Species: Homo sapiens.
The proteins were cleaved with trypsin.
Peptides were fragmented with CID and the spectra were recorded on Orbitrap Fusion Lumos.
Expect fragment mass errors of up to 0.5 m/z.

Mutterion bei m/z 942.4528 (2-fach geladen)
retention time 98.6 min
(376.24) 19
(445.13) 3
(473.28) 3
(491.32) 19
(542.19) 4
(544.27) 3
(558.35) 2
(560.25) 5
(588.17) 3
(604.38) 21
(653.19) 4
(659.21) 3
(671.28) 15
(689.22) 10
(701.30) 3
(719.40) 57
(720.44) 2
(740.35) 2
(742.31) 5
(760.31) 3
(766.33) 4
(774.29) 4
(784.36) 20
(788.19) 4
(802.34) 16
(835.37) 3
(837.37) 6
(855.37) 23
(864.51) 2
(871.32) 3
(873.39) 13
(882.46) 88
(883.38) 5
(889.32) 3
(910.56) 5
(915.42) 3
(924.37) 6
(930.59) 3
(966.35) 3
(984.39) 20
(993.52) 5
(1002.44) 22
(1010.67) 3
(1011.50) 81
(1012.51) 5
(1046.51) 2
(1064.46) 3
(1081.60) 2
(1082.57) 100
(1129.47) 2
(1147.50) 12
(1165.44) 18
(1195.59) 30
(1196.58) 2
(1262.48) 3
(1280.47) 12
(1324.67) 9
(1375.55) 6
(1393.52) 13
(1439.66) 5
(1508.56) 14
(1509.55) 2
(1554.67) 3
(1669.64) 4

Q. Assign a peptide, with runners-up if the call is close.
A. TLDDDELAEYDLDK(tmt)
Estimated probability: 99%

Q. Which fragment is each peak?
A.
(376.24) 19 y1+
(445.13) 3 b4+
(473.28) 3 y2-H2O+
(491.32) 19 y2+
(542.19) 4 b5-H2O+
(544.27) 3 unassigned
(558.35) 2 unassigned
(560.25) 5 b5+
(588.17) 3 unassigned
(604.38) 21 y3+
(653.19) 4 unassigned
(659.21) 3 unassigned
(671.28) 15 b6-H2O+
(689.22) 10 b6+
(701.30) 3 y4-H2O+
(719.40) 57 y4+
(720.44) 2 unassigned
(740.35) 2 unassigned
(742.31) 5 unassigned
(760.31) 3 unassigned
(766.33) 4 unassigned
(774.29) 4 a7+
(784.36) 20 b7-H2O+
(788.19) 4 unassigned
(802.34) 16 b7+
(835.37) 3 y12++
(837.37) 6 unassigned
(855.37) 23 b8-H2O+
(864.51) 2 y5-H2O+
(871.32) 3 unassigned
(873.39) 13 b8+
(882.46) 88 y5+
(883.38) 5 y5+ M+1
(889.32) 3 unassigned
(910.56) 5 unassigned
(915.42) 3 unassigned
(924.37) 6 unassigned
(930.59) 3 unassigned
(966.35) 3 unassigned
(984.39) 20 b9-H2O+
(993.52) 5 y6-H2O+
(1002.44) 22 b9+
(1010.67) 3 unassigned
(1011.50) 81 y6+
(1012.51) 5 y6+ M+1
(1046.51) 2 unassigned
(1064.46) 3 y7-H2O+
(1081.60) 2 unassigned
(1082.57) 100 y7+
(1129.47) 2 unassigned
(1147.50) 12 b10-H2O+
(1165.44) 18 b10+
(1195.59) 30 y8+
(1196.58) 2 y8+ M+1
(1262.48) 3 b11-H2O+
(1280.47) 12 b11+
(1324.67) 9 y9+
(1375.55) 6 b12-H2O+
(1393.52) 13 b12+
(1439.66) 5 y10+
(1508.56) 14 b13+
(1509.55) 2 b13+ M+1
(1554.67) 3 y11+
(1669.64) 4 y12+

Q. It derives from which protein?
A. Periodic tryptophan protein 1 homolog (PWP1, Q13610), residues 86 to 99.

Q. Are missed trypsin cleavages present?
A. No missed cleavages.

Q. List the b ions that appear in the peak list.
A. b4, b5, b6, b7, b8, b9, b10, b11, b12 and b13.

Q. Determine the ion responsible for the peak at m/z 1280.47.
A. m/z: 1280.47 | Ion: b11+ | Description: the first 11 residues (TLDDDELAEYD), charge 1+